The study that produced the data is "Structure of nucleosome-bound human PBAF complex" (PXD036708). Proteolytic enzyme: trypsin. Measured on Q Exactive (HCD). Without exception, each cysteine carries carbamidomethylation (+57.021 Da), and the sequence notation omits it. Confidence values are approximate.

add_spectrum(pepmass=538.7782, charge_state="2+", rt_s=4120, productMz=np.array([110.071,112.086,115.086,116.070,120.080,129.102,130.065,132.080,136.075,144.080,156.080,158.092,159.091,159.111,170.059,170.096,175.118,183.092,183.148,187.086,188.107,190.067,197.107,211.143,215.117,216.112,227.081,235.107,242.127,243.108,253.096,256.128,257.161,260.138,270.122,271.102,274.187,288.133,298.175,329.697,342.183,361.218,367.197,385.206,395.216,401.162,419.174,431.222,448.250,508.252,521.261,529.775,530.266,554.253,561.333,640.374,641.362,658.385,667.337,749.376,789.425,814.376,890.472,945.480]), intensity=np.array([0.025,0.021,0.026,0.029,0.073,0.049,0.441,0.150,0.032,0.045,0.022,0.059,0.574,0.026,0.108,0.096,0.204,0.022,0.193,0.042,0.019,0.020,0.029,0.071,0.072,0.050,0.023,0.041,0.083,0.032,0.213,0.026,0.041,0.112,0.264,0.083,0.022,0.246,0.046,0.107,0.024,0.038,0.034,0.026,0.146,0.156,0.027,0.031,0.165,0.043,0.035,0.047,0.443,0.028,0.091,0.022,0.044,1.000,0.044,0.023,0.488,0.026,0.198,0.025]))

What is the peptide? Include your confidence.
WTMPISSVR
Conf.: 99%

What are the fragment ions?
175.118 -> y1; 274.187 -> y2; 361.218 -> y3; 448.250 -> y4; 561.333 -> y5; 658.385 -> y6; 329.697 -> y6^2; 789.425 -> y7; 395.216 -> y7^2; 890.472 -> y8; 288.133 -> b2; 419.174 -> b3; 158.092 -> y1-17; 257.161 -> y2-17; 431.222 -> y4-17; 216.112 -> y4-17^2; 640.374 -> y6-18; 641.362 -> y6-17; 270.122 -> b2-18; 401.162 -> b3-18; 260.138 -> a2; 529.775 -> prec-18^2; 530.266 -> prec-17^2; 183.148 -> internal PI-28; 211.143 -> internal PI; 298.175 -> internal PIS; 342.183 -> internal MPI; 385.206 -> internal PISS; 112.086 -> imm R-17; 159.091 -> imm W

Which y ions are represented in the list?
y1, y2, y3, y4, y5, y6, y7 and y8.

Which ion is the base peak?
You are looking at y6 at m/z 658.385, which corresponds to the last 6 residues (PISSVR), charge 1+.